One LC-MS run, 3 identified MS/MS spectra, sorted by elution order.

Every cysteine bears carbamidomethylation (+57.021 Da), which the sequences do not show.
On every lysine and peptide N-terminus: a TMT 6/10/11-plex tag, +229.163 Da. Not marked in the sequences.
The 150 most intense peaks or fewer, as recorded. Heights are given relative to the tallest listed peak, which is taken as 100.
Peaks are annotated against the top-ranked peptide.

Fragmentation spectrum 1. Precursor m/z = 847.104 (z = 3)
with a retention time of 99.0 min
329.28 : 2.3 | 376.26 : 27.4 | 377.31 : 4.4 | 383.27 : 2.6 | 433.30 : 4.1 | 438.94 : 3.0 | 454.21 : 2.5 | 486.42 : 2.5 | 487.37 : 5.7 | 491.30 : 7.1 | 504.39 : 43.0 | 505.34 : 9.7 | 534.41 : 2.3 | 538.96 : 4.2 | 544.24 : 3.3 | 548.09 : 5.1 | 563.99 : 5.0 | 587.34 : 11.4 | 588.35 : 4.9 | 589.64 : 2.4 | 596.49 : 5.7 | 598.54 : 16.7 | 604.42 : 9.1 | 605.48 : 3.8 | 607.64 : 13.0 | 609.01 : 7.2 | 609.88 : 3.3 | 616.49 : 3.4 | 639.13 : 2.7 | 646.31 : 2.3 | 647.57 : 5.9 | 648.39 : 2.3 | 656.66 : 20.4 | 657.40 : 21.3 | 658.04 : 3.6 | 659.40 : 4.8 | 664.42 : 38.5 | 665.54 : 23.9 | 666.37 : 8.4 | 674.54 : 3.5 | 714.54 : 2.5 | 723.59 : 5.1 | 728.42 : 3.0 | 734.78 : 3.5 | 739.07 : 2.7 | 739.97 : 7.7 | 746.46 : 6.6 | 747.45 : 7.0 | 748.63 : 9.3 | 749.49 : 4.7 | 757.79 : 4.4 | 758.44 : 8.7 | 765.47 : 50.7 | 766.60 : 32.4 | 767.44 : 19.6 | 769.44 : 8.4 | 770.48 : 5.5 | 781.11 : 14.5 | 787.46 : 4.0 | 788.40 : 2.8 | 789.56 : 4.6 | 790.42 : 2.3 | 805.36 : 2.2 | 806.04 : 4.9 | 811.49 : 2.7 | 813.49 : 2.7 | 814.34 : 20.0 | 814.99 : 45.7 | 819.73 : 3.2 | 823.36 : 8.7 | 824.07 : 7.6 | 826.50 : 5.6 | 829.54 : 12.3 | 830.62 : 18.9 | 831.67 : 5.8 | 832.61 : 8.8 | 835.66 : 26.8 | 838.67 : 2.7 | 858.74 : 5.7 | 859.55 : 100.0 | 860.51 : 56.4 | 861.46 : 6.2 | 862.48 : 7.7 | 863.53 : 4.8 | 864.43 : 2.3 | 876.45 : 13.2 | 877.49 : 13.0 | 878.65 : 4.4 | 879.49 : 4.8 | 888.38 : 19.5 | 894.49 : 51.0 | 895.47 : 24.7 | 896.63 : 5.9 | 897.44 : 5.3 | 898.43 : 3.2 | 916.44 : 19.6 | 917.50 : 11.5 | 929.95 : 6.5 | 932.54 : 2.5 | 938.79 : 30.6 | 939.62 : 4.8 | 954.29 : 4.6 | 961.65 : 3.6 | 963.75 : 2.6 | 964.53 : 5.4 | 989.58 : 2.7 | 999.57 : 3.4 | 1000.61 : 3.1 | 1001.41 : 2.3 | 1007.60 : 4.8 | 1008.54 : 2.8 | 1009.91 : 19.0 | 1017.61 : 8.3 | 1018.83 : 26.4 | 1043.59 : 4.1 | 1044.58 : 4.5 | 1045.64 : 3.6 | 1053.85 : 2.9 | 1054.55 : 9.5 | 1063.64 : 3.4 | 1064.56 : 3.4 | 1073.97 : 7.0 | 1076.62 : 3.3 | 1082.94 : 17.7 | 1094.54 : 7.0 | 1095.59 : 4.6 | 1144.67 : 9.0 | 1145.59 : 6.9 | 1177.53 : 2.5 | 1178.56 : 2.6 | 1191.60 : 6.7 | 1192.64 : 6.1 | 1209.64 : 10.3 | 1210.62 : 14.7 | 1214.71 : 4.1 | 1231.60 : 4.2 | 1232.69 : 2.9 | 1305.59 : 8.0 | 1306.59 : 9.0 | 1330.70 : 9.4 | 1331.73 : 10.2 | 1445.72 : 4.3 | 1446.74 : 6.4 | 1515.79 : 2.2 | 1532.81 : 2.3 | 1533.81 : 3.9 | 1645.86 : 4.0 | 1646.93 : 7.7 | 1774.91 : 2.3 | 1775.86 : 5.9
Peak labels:
b1	329.28
y1	376.26
y1 M+1	377.31
y2-H2O	486.42
y2-NH3	487.37
y2	504.39
y2 M+1	505.34
b10-H2O++	607.64
b4	659.40
y3	664.42
b5-H2O	728.42
b5	746.46
y4-H2O	747.45
y4	765.47
y4 M+1	766.60
b14++	823.36
b6	859.55
b6 M+1	860.51
y5-H2O	876.45
b15++ or y14-H2O++	888.38
y5	894.49
y5 M+1	895.47
b16++	938.79
y6	1007.60
y6 M+1	1008.54
b17++	1018.83
b8	1043.59
y7-H2O	1076.62
b18++	1082.94
y7	1094.54
y7 M+1	1095.59
b9	1144.67
b9 M+1	1145.59
y8-H2O	1191.60
y8	1209.64
b10	1231.60
b10 M+1	1232.69
b11	1330.70
b12	1445.72
b13	1532.81
b14	1645.86
b15	1774.91
Potential peptides: {"VQSDSLPSTSVDSLETCQK": "firm, 99%"}
Share of listed intensity explained: 47% | Bonds covered: 15 of 18

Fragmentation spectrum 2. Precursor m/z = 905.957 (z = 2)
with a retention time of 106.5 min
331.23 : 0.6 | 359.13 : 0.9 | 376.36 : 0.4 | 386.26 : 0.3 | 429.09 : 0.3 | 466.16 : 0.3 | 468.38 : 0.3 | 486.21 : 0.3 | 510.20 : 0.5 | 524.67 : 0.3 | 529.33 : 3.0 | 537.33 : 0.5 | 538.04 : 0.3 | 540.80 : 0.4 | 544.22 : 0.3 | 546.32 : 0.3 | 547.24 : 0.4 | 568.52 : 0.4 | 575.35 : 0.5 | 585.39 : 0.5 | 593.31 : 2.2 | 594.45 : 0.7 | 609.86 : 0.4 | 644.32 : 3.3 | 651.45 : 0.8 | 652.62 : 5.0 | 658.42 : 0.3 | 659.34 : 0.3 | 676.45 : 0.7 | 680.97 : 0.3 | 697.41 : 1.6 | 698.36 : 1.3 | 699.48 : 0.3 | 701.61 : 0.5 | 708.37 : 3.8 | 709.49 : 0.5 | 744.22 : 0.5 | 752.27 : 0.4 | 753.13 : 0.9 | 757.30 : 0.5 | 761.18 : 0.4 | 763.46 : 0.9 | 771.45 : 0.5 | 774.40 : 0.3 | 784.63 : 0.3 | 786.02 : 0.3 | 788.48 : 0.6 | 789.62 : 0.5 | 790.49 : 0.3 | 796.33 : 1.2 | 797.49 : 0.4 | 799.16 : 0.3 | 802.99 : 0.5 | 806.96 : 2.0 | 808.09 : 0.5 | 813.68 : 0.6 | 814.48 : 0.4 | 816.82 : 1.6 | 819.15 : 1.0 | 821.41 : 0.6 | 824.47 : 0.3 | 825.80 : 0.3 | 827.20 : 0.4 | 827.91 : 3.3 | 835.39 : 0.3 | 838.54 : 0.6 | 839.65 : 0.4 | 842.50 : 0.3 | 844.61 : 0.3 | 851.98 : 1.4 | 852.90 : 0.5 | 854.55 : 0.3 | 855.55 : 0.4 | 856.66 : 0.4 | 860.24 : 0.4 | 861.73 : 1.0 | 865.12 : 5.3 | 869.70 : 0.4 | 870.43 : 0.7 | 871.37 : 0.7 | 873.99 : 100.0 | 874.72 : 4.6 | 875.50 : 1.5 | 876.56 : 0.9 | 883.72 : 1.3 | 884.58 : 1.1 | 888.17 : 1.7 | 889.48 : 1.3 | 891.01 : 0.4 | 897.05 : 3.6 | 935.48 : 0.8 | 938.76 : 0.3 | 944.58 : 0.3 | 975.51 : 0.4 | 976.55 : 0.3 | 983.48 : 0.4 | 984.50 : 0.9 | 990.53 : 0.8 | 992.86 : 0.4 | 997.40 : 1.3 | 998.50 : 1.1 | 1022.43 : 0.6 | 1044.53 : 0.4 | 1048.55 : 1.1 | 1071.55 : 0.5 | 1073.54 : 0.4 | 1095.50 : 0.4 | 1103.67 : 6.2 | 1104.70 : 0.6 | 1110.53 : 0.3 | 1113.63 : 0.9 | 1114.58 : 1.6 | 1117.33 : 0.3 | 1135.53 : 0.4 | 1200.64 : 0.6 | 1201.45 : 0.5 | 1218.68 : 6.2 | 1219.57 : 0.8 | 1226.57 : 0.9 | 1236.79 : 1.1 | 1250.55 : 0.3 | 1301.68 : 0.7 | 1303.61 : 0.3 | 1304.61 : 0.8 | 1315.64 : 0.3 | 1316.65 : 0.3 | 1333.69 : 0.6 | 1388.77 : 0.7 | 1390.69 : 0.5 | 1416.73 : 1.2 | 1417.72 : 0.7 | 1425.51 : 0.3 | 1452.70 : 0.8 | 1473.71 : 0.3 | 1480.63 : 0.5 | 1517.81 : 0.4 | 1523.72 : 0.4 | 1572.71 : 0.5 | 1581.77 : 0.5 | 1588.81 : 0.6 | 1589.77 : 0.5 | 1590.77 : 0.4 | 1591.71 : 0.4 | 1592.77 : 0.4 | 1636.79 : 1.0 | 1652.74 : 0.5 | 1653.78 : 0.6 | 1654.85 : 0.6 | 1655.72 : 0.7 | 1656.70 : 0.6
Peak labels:
b3	593.31
b3 M+1	594.45
b4	708.37
b4 M+1	709.49
parent-H2O++	897.05
y10	1103.67
y10 M+1	1104.70
Potential peptides: {"TM(+15.99)DDLNLSTSEALR": "good, 90%"}
Share of listed intensity explained: 8% | Bonds covered: 2 of 13

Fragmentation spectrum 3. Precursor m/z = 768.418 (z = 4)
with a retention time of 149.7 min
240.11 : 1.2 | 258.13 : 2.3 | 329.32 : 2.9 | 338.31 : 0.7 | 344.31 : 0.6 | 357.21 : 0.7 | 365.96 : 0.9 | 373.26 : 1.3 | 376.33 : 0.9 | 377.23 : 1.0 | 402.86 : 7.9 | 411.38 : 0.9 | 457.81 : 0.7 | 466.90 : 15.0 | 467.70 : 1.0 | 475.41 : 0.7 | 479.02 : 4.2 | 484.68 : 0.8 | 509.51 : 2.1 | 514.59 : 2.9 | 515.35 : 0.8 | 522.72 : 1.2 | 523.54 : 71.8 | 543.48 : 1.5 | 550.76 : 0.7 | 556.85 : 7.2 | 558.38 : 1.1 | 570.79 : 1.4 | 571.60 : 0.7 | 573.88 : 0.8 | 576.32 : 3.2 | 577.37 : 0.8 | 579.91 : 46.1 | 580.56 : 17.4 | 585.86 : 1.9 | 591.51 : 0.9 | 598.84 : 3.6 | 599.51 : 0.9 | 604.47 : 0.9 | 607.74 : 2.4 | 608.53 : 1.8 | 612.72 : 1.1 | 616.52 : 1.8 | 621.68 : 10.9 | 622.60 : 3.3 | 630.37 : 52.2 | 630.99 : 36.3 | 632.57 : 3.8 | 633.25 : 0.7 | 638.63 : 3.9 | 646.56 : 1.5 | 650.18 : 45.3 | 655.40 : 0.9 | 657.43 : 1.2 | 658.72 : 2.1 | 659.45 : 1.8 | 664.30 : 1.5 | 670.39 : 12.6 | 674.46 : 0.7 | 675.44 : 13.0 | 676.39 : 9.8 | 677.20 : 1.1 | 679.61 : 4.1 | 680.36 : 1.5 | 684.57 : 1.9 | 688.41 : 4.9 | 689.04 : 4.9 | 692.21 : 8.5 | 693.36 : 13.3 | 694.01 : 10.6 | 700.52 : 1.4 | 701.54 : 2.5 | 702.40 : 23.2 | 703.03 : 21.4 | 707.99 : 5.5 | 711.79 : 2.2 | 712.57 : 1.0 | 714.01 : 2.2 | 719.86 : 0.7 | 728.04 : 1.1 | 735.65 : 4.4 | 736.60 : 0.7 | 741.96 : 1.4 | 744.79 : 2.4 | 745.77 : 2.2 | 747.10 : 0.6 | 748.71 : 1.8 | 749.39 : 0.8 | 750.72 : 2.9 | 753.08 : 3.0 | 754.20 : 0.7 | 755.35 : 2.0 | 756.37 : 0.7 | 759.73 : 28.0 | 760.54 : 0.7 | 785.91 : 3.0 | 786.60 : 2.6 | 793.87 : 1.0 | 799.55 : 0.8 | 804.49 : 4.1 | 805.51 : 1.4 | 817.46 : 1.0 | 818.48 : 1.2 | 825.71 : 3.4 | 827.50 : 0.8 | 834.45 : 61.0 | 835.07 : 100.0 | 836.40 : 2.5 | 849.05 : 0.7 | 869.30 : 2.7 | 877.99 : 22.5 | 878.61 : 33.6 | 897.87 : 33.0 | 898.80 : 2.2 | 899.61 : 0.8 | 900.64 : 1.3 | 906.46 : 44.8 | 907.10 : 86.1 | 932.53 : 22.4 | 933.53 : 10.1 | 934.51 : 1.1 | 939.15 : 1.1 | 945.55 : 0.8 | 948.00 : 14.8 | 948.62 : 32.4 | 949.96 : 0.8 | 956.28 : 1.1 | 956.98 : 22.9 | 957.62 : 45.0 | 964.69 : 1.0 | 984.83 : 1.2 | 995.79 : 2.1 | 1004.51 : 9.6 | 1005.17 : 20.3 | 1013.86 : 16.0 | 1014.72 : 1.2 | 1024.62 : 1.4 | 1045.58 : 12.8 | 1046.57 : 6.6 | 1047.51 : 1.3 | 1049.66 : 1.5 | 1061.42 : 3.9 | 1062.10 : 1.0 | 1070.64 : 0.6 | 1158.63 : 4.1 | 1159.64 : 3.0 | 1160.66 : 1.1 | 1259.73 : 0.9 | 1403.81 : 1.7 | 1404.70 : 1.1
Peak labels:
y2-H2O	258.13
b6++	466.90
y6++	479.02
b7++	523.54
b3	576.32
b3 M+1	577.37
b8++ or y14-H2O+++	579.91
b9++	630.37
b4	675.44
y10++	692.21
b11++	702.40
y11++	735.65
y12++	785.91
b5	804.49
b5 M+1	805.51
y13++	834.45
y14++	877.99
y15++	906.46
b6	932.53
b6 M+1	933.53
y16-H2O++	948.00
y16++	956.98
y17-H2O++	1004.51
y17++	1013.86
b7	1045.58
b7 M+1	1046.57
b8	1158.63
b8 M+1	1159.64
Potential peptides: {"NMTVEQLLTGSPTSPTVEPEKPTR": "firm, 99%"}
Share of listed intensity explained: 41% | Bonds covered: 13 of 23

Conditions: Organism(s): Homo sapiens. Conditions of this sample: run type: fraction series; strain: Jurkat; material: cells; health: T-cell acute lymphoblastic leukemia cell line; time: 4 hours; tmt channels: vehicle (DMSO) x3, ALV1 1 µM, ALV2 1 µM; fraction: 7. The proteins had been digested by trypsin. Peptides were fragmented with CID and the spectra were recorded on Orbitrap Fusion Lumos. Fragment m/z values are accurate only to about 0.5.